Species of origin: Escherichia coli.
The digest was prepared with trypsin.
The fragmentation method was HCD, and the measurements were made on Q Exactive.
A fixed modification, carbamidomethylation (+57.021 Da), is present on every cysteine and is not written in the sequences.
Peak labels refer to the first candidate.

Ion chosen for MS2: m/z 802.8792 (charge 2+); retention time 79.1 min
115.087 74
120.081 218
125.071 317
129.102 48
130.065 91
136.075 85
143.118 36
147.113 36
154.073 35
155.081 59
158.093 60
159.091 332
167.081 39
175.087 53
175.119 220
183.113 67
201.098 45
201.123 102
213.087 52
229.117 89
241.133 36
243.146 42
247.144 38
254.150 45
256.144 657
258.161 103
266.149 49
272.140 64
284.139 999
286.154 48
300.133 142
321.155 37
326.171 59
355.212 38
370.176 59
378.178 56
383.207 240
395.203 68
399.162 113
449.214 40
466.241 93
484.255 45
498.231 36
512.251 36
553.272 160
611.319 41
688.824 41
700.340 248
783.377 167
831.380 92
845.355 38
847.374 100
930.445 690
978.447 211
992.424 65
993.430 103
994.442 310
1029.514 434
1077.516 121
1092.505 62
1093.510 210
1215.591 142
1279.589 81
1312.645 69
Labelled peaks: y1 +R 175.119, y3 +GY 395.203, y4 +A 466.241, y5 +S 553.272, y6 +F 700.340, y7 +M[+15.9949] 847.374, y8 +F 994.442, y9 +V 1093.510, y10 +W 1279.589, y11++ +P 688.824, b2 +LD 229.117, b3 +P 326.171, b4 +W 512.251, b5 +V 611.319, y1-NH3 158.093, y2-NH3 321.155, y3-NH3 378.178, y4-NH3 449.214, y7-CH4SO 783.377, y8-CH4SO 930.445, y9-CH4SO 1029.514, y10-CH4SO 1215.591, y11-CH4SO 1312.645, a2 201.123, a4 484.255, int. PWV 383.207, int. DPW 399.162, int. DPWV 498.231, imm F 120.081, imm Y 136.075, imm W 159.091
Best hit: LDPWVFM[+15.9949]FSAGYR 0.99
PTMs: oxidation on M7 | Monoisotopic mass: 1603.7493 Da | Precursor error: -3.4 ppm | Bond coverage: 10 of 12 | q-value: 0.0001 | Source protein: Outer membrane protein W (ompW, P0A915) | Protein positions: 199-211 | Precursor neutral mass: 1603.744 Da | Order taken from the database: L1-D2, G11-Y12